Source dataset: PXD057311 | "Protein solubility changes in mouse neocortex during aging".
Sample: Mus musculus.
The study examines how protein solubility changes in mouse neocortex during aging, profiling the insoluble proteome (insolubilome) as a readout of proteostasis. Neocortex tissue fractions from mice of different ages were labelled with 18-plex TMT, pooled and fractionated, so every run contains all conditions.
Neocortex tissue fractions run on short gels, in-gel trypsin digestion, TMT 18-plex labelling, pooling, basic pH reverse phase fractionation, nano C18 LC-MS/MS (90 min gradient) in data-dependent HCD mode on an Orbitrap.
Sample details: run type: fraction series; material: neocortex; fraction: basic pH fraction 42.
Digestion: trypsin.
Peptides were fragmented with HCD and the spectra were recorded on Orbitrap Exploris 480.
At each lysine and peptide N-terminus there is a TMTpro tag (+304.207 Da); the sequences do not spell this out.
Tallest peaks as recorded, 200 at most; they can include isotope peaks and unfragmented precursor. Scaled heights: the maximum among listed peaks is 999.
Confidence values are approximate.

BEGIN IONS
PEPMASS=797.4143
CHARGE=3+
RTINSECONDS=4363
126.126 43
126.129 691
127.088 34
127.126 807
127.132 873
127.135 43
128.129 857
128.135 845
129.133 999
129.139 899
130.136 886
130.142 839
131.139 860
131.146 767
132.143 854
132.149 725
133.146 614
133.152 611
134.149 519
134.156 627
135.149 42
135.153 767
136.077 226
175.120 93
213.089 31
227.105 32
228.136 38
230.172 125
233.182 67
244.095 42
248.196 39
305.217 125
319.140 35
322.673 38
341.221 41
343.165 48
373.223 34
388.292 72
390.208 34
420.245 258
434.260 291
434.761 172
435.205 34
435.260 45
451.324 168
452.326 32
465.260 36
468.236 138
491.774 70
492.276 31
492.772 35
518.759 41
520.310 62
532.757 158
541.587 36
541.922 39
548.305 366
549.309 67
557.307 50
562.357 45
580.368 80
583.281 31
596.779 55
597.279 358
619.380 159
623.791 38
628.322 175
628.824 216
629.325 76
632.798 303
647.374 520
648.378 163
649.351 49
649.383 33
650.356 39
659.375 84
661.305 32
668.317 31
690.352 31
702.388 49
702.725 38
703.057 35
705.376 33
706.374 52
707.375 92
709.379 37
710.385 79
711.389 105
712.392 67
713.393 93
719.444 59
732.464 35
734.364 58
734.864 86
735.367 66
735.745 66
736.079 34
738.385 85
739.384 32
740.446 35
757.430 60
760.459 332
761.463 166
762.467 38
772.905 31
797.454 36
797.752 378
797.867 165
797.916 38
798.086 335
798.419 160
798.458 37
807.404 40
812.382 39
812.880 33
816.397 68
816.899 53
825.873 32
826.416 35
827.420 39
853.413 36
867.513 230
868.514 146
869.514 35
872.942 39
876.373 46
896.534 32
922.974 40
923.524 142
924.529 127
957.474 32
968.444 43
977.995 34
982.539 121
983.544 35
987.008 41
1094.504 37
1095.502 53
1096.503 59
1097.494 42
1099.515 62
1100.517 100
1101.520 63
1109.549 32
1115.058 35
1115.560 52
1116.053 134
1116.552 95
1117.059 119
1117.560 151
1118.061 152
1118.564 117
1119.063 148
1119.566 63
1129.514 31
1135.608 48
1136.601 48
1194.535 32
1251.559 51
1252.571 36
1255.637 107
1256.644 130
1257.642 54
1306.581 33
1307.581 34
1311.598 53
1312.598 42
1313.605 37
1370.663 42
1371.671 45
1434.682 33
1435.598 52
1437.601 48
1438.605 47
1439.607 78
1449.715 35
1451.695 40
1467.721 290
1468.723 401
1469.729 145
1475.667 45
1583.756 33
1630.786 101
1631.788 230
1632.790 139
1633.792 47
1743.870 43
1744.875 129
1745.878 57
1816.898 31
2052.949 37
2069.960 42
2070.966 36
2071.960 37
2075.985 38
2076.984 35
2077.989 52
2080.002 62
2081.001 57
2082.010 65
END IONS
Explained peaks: 451.324 y1, 580.368 y2, 867.513 y4, 434.260 y4²⁺, 982.539 y5, 491.774 y5²⁺, 1255.637 y8, 628.322 y8²⁺, 1370.663 y9, 1467.721 y10, 734.364 y10²⁺, 1630.786 y11, 1743.870 y12, 420.245 b1, 548.305 b2, 647.374 b3, 760.459 b4, 923.524 b5, 1135.608 b7, 562.357 y2-H2O, 719.444 y3-NH3, 1449.715 y10-H2O, 520.310 a2, 619.380 a3, 732.464 a4, 213.089 int(PD), 228.136 int(QV), 341.221 int(QVI), 136.077 imm(Y), 305.217 whole tag, 126.126 reporter ion, 126.129 reporter ion, 127.126 reporter ion, 127.132 reporter ion, 127.135 reporter ion, 128.129 reporter ion, 128.135 reporter ion, 129.133 reporter ion, 129.139 reporter ion, 130.136 reporter ion, 130.142 reporter ion, 131.139 reporter ion, 131.146 reporter ion, 132.143 reporter ion, 132.149 reporter ion, 133.146 reporter ion, 133.152 reporter ion, 134.149 reporter ion, 134.156 reporter ion, 135.149 reporter ion, 135.153 reporter ion, 434.761 y4²⁺ M+1, 435.260 y4²⁺ M+2, 452.326 y1 M+1, 492.276 y5²⁺ M+1, 549.309 b2 M+1, 628.824 y8²⁺ M+1, 629.325 y8²⁺ M+2, 648.378 b3 M+1, 649.383 b3 M+2, 734.864 y10²⁺ M+1, 735.367 y10²⁺ M+2, 761.463 b4 M+1, 762.467 b4 M+2, 868.514 y4 M+1, 869.514 y4 M+2, 924.529 b5 M+1, 983.544 y5 M+1, 1136.601 b7 M+1, 1256.644 y8 M+1, 1257.642 y8 M+2, 1371.671 y9 M+1, 1468.723 y10 M+1, 1469.729 y10 M+2
Suggested sequence: DQVIYPDSADDMREK 99%
Molecular formula: C90[13C]14H166N22[15N]4O35S
Calculated mass: 2389.2081 Da
Mass error: +5.4 ppm
Intensity explained: 71%
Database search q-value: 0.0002
Species: Mus musculus
Precursor neutral mass: 2389.221 Da
Stretches of unproven order: S8-D10, M12-R13